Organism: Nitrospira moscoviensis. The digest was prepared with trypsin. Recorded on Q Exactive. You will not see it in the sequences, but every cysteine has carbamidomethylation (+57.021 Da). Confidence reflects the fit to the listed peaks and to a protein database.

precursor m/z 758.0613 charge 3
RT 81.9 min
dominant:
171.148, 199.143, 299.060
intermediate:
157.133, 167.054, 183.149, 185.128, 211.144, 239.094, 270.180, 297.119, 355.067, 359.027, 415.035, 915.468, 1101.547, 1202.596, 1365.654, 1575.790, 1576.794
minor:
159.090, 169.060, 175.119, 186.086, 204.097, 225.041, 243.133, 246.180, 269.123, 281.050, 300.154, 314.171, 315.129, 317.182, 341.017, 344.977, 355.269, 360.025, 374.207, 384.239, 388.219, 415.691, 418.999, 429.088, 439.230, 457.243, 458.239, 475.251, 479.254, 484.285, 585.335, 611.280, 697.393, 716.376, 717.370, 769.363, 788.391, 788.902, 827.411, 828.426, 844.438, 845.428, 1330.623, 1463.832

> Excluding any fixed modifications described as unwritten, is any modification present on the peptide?
Nope.

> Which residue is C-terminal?
It is lysine (K).

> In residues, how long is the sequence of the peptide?
Peptide length = 20 residues.

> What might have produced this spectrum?
1) VVAIEGQPIYTWAQMTTHVK (near certain, 99%)

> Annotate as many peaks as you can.
171.148 a2
199.143 b2
270.180 b3
183.149 internal PI-CO
915.468 y8
157.133 internal AI-CO
1576.794 y13 isotope
1365.654 y11
1202.596 y10
297.119 internal EGQ-H2O
1575.790 y13
211.144 internal PI
185.128 internal AI
1101.547 y9
844.438 y7
159.090 W immonium
186.086 internal GQ
314.171 internal AIE
484.285 y4
585.335 y5
315.129 internal EGQ
243.133 internal IE
716.376 y6
788.391 y13^2+
246.180 y2
827.411 y7-NH3
697.393 b7
374.207 internal PIY
458.239 y8^2+
475.251 internal PIYT
300.154 internal IEG
439.230 internal TTHV

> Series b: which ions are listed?
b2, b3 and b7.

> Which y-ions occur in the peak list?
y2, y4, y5, y6, y7, y8, y9, y10, y11 and y13.

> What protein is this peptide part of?
Zinc metalloprotease (ecfE, A0A0K2GA62), residues 258 to 277.

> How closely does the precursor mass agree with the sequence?
The expected m/z is 758.0647, making the error -4.4 ppm.